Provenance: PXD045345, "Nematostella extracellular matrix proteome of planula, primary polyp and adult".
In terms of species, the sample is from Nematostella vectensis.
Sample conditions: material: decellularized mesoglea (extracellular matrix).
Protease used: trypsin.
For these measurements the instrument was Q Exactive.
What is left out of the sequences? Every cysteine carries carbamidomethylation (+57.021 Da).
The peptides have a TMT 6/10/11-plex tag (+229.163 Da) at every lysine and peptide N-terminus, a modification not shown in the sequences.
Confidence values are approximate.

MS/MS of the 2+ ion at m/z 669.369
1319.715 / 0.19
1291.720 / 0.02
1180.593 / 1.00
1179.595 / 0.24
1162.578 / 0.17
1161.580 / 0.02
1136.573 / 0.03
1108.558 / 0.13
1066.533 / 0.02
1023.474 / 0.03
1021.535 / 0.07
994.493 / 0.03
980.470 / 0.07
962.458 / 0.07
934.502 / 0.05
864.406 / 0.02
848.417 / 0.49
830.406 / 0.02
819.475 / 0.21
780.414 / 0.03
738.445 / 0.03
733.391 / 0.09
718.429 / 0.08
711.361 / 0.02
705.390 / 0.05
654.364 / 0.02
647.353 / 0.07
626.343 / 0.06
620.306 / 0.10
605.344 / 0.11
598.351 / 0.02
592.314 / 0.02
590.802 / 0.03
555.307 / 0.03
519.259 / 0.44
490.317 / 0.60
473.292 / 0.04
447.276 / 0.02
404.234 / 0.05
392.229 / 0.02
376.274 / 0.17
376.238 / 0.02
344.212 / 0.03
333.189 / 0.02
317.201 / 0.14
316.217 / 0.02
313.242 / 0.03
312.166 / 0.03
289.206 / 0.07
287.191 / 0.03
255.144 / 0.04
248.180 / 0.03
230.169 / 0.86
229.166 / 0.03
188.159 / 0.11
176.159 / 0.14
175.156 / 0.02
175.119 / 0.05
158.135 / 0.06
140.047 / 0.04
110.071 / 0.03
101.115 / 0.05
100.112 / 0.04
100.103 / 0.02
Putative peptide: SSDTLN[+0.9840]NK (prob. 99%)
Formula: C50[13C]8H98N12[15N]2O21
Share of listed intensity explained: 54%
Bond coverage: 7 of 7
Protein match: carbonic anhydrase (NEMVEDRAFT_v1g107048, A7S762)
Labelled peaks: {"230.169": "intact tag", "490.317": "y2", "848.417": "b6", "519.259": "b3", "819.475": "y5", "376.274": "y1", "317.201": "b1", "605.344": "y3", "620.306": "b4", "733.391": "b5", "718.429": "y4", "962.458": "b7", "1021.535": "y7", "289.206": "a1", "404.234": "b2", "934.502": "y6", "705.390": "a5", "473.292": "y2-NH3", "592.314": "a4", "376.238": "a2", "830.406": "b6-H2O"}